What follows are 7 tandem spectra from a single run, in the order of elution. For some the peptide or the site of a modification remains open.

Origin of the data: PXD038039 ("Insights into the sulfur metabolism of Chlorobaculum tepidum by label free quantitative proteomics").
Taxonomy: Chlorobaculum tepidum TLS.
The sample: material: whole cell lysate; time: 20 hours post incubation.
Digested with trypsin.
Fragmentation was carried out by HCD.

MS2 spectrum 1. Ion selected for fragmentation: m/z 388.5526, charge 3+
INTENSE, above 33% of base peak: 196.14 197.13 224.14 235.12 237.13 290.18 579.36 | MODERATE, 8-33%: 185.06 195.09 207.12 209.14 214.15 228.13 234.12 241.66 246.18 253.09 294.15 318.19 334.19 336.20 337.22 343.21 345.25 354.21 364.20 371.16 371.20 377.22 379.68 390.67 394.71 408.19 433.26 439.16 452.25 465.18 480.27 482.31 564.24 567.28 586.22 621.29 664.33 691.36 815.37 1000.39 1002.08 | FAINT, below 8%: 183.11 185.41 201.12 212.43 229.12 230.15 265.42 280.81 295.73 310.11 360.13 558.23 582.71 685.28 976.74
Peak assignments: y2 +VK 246.18; y3 +V 345.25; y4 +H 482.31; y4(2+) 241.66; y5 +P 579.36; y5(2+) 290.18; b2-H2O 224.14; b3-H2O 337.22; b4-H2O 452.25; b5-H2O 567.28; b6-H2O 664.33; a2 214.15; int PHV 334.19; int HVV 336.20; int PHVV 433.26
Sequence: QIIDDPHVVK - 0.90
PTMs: none; Mass error: +1.2 ppm; Protein: 3-deoxy-manno-octulosonate cytidylyltransferase (kdsB, Q8KBF7)

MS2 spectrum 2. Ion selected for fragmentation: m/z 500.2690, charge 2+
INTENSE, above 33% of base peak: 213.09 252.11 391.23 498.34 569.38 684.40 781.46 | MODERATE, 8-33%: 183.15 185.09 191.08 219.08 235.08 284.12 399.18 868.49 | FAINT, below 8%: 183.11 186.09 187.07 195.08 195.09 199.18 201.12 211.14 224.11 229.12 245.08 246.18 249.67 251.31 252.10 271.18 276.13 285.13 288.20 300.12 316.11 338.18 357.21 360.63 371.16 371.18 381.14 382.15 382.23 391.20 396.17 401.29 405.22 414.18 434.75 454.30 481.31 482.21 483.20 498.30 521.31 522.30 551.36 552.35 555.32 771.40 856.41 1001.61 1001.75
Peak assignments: y2 +IR 288.20; y3 +I 401.29; y4 +P 498.34; y4(2+) 249.67; y5 +A 569.38; y6 +D 684.40; y7 +P 781.46; y7(2+) 391.23; y8 +S 868.49; y8(2+) 434.75; b2 +MS 219.08; y2-NH3 271.18; y4-NH3 481.31; y5-NH3 552.35; y7-H2O(2+) 382.23; a2 191.08; int PI-CO 183.15; int SP 185.09; int DA 187.07; int PI 211.14; int PD 213.09; int PDA 284.12; int SPD 300.12; int SPDA 371.16
Sequence: MSPDAPIIR - 0.99
PTMs: none; Mass error: +1.5 ppm; Protein: Pyruvate flavodoxin/ferrodoxin oxidoreductase (nifJ, Q8KC02)

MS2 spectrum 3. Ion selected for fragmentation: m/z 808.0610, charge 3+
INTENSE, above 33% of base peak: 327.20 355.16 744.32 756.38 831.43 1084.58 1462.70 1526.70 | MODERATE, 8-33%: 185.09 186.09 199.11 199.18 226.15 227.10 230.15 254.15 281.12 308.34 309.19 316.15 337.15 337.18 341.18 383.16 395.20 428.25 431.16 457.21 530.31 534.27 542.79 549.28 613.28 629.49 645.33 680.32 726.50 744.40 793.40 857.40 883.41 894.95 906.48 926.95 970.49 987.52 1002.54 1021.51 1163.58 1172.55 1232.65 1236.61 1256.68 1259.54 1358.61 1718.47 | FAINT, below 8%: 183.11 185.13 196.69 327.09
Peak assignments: y3 +YGR 395.20; y5 +AM[Oxidation] 613.28; y6 +M 744.32; y7 +L 857.40; y8 +L 970.49; y10 +SD 1172.55; y13 +PEQ 1526.70; y16(2+) +PTK 926.95; b6 457.21; y5-CH4SO 549.28; y6-CH4SO 680.32; y7-CH4SO 793.40; y8-CH4SO 906.48; y9-CH4SO 1021.51; y11-CH4SO 1236.61; y13-CH4SO 1462.70; y16-CH4SO(2+) 894.95; b4-H2O 281.12; int PTK-H2O 309.19; int SDL 316.15; int PTK 327.20; int PEQ-H2O 337.15; int PEQ 355.16
Sequence: GGPSTGLPTKPEQSDLLMAM[Oxidation]YGR - 0.90
PTMs: oxidation on M20; Mass error: -2.3 ppm; Protein: Alpha oxoglutarate ferredoxin oxidoreductase, alpha subunit (CT0163, Q8KG07)

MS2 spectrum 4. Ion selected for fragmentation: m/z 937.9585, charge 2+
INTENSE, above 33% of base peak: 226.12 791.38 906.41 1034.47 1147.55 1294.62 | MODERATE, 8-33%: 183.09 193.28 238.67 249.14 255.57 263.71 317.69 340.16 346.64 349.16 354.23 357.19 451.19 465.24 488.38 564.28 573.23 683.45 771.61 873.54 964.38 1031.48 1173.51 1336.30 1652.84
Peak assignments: y7 791.38; y8 +D 906.41; y9 +Q 1034.47; y10 +I 1147.55; y11 +F 1294.62; b4 340.16; b5-NH3 451.19; b6-NH3 564.28; int PQ 226.12
Sequence: QGGPQIFIQDMNSGQVR - 0.90
PTMs: none; Mass error: -4.3 ppm; Protein: Protein TolB homolog (CT0636, Q8KEQ0)

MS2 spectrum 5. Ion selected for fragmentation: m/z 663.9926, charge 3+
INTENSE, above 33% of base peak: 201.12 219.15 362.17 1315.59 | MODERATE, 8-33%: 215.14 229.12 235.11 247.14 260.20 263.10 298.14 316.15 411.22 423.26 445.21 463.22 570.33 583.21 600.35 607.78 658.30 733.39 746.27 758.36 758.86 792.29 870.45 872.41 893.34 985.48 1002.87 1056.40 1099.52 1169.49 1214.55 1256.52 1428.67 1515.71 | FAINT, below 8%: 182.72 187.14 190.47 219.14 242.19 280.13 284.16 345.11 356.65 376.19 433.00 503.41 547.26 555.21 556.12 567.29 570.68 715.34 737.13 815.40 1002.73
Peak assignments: y2 +LK 260.20; y3 +Y 423.26; y4 +F 570.33; y5 +Y 733.39; y6 +H 870.45; y7 +D 985.48; y8 +N 1099.52; y9 +D 1214.55; y9(2+) 607.78; y10 +T 1315.59; y10(2+) 658.30; y11 +I 1428.67; y12 +S 1515.71; y12(2+) 758.36; y14(2+) +DL 872.41; b2 +VF 247.14; b3 +D 362.17; y2-H2O 242.19; a2 219.15; int IT-CO 187.14; int LS 201.12; int IT 215.14; int DL 229.12; int FD-CO 235.11; int FD 263.10; int DLS-H2O 298.14; int DLS 316.15; int FDL 376.19; int FDLS 463.22; y12(2+) isotope 758.86
Sequence: VFDLSITDNDHYFYLK - 0.99
PTMs: none; Mass error: +2.0 ppm; Protein: prolyl oligopeptidase (CT1301, Q8KCV9)

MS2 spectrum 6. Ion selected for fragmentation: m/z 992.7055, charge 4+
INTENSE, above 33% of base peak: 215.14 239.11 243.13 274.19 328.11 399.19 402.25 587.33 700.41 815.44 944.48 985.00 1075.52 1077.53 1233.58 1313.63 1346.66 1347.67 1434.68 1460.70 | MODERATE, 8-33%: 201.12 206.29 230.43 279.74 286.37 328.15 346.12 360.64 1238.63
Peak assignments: y2 +VR 274.19; y3 +Q 402.25; y5 +GQ 587.33; y6 +L 700.41; y7 +D 815.44; y8 +E 944.48; y9 +M 1075.52; b2 +EL 243.13; b10 1233.58; b11 +I 1346.66; y11-H2O 1313.63; a2 215.14; int IS 201.12; int PDD 328.11; int SEE 346.12; b11 isotope 1347.67
Sequence: ELIAENRYDEISEEMM[Oxidation]PDDVLQQQMEDLGQQVR - 0.45 / ELIAENRYDEISEEM[Oxidation]MPDDVLQQQMEDLGQQVR - 0.45
Localization is not certain.
Protein: C4-type zinc ribbon domain-containing protein (CT1375, Q8KCN8)

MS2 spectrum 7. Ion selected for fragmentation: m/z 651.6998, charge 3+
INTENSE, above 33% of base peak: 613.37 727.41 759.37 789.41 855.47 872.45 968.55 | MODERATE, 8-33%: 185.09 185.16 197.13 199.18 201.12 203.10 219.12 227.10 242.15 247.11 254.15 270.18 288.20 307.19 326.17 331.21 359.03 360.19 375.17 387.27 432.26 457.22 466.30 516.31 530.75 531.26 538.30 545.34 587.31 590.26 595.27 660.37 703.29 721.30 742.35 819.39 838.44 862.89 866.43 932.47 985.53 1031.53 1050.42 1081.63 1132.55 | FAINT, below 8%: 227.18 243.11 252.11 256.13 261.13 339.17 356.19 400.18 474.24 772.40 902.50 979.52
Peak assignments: y2 +LR 288.20; y3 +V 387.27; y4 +E 516.31; y5 +P 613.37; y5(2+) 307.19; y6 +N 727.41; y7 +Q 855.47; y8 +L 968.55; y9 +L 1081.63; b2 +M[Oxidation]V 247.11; b3 +I 360.19; b4 +N 474.24; b5 +G 531.26; b7 +LD 759.37; b8 +I 872.45; b9 +L 985.53; y7-NH3 838.44; b7-NH3 742.35; a2 219.12; int IL-CO 199.18; int PE 227.10; int IL 227.18; int LQ 242.15; int QN 243.11; int PEV 326.17; int LQN 356.19; int NGLD 400.18
Sequence: M[Oxidation]VINGLDILLQNPEVLR - 0.99
PTMs: oxidation on M1; Mass error: +0.6 ppm; Protein: DUF1343 domain-containing protein (CT2057, Q8KAU5)